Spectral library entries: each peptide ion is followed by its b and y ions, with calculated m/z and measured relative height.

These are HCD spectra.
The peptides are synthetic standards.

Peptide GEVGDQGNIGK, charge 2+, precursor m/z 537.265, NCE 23
147.113 20 y1
187.071 350 b2
204.134 180 y2
286.140 190 b3
317.218 50 y3
343.161 50 b4
431.261 20 y4
444.233 999 y9++
458.188 40 b5
488.283 110 y5
508.754 10 y10++
586.247 30 b6
616.341 100 y6
731.368 120 y7
757.311 20 b8
788.390 789 y8
870.395 80 b9
887.458 270 y9
927.417 10 b10

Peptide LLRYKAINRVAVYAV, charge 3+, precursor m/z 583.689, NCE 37
118.086 420 y1
189.123 300 y2
227.175 30 b2
373.240 20 b6++
383.277 80 b3
546.340 20 b4
564.854 170 b9++
614.388 70 b10++
649.906 629 b11++
674.435 50 b5
699.441 999 b12++
745.472 30 b6
780.972 729 b13++
816.491 230 b14++
891.505 20 y8
972.599 10 b8

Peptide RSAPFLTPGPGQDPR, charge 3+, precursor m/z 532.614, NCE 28
175.119 20 y1
206.619 20 b4++
272.172 999 y2
315.178 30 b3
335.169 60 y6++
336.695 40 b6++
363.680 10 y7++
387.219 140 b7++
412.206 380 y8++
462.730 30 y9++
559.299 310 b5
572.279 10 y5
669.331 120 y6
672.383 370 b6
726.353 100 y7
773.430 400 b7
823.406 420 y8
924.453 20 y9
927.505 20 b9

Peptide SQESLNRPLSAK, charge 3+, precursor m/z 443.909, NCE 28
147.113 110 y1
216.098 260 b2
218.150 50 y2
305.182 60 y3
336.214 10 y6++
345.140 30 b3
393.235 90 y7++
449.777 90 y8++
493.293 430 y9++
515.319 70 y5
557.814 999 y10++
621.844 40 y11++
671.420 20 y6
785.463 40 y7
898.547 20 y8
985.579 10 y9

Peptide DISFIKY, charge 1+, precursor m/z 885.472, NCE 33
229.118 615 b2
310.176 999 y2
316.150 830 b3
423.260 215 y3
463.219 476 b4
570.329 92 y4
576.303 154 b5
657.361 123 y5
770.445 61 y6

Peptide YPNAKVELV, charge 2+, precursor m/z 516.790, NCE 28
118.086 140 y1
231.170 120 y2
261.123 110 b2
375.166 30 b3
401.708 40 b7++
435.258 999 y8++
446.203 30 b4
458.250 160 b8++
574.298 30 b5
587.376 50 y5
658.413 90 y6
673.367 50 b6
772.456 250 y7
802.409 170 b7
869.509 170 y8
915.493 140 b8

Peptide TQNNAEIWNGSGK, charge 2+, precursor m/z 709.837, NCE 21
147.113 38 y1
204.134 101 y2
230.114 847 b2
291.166 63 y3
344.156 89 b3
348.188 190 y4
458.199 139 b4
462.231 291 y5
529.237 240 b5
595.283 114 y11++
648.310 721 y6
658.279 177 b6
659.313 101 y12++
761.394 430 y7
771.363 215 b7
890.437 519 y8
957.442 89 b8
961.474 329 y9
1071.485 63 b9
1075.517 240 y10
1189.560 999 y11
1215.539 25 b11

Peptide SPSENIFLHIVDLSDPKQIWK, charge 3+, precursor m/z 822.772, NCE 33
147.113 262 y1
185.092 491 b2
272.124 147 b3
333.192 295 y2
400.245 180 y6++
401.167 65 b4
446.276 115 y3
513.256 360 b9++
515.210 98 b5
574.335 164 y4
628.294 213 b6
676.846 82 b12++
775.362 82 b7
789.936 180 y13++
799.482 999 y6
846.478 164 y14++
888.446 131 b8
914.509 98 y7
920.012 82 y15++
976.554 65 y16++
1001.541 246 y8
1025.505 131 b9
1033.575 65 y17++
1114.625 147 y9
1138.589 82 b10
1141.613 82 y19++
1229.652 262 y10
1328.721 295 y11
1441.805 131 y12
1667.828 98 b15

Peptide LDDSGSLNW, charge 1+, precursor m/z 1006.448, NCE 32
205.097 242 y1
229.118 258 b2
319.140 854 y2
344.145 483 b3
431.177 354 b4
432.224 113 y3
488.199 242 b5
575.231 999 b6
688.315 290 b7
802.358 274 b8

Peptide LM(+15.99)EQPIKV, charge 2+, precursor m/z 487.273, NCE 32
118.086 110 y1
246.181 999 y2
261.127 420 b2
359.265 60 y3
390.169 230 b3
428.733 110 b7++
430.731 50 y7++
456.318 869 y4
518.228 440 b4
584.377 90 y5
615.281 210 b5
713.419 519 y6
728.365 160 b6
860.455 430 y7

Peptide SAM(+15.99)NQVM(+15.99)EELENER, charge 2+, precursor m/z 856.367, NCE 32
159.076 224 b2
175.119 522 y1
304.162 253 y2
306.112 432 b3
418.204 701 y3
420.155 343 b4
547.247 641 y4
548.213 343 b5
647.282 149 b6
660.331 775 y5
789.374 641 y6
918.416 879 y7
1065.452 999 y8
1164.520 611 y9
1292.579 134 y10
1406.622 194 y11

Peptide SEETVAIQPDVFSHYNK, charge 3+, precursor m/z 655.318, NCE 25
147.113 20 y1
217.082 509 b2
261.156 30 y2
346.124 150 b3
424.219 30 y3
447.172 110 b4
447.727 20 y7++
546.241 50 b5
553.767 370 y9++
561.278 40 y4
617.278 90 b6
617.796 170 y10++
648.310 60 y5
674.338 250 y11++
709.857 699 y12++
730.362 20 b7
759.391 320 y13++
795.378 100 y6
809.915 330 y14++
874.436 460 y15++
894.447 50 y7
1009.474 30 y8
1106.526 999 y9
1234.585 140 y10
1347.669 50 y11
1418.706 30 y12

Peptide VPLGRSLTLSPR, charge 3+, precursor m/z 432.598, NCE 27
197.128 42 b2
272.172 14 y2
359.204 55 y3
472.288 42 y4
493.791 361 y9++
550.333 818 y10++
573.336 42 y5
598.859 999 y11++

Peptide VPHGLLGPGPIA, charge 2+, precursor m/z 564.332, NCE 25
300.192 200 y3
334.187 20 b3
357.213 30 y4
386.229 20 b8++
391.209 10 b4
414.740 240 b9++
454.266 250 y5
463.266 779 b10++
504.293 100 b5
511.287 260 y6
519.808 519 b11++
617.377 290 b6
624.372 50 y7
674.398 290 b7
771.451 50 b8
828.473 999 b9
925.525 10 b10
1038.609 20 b11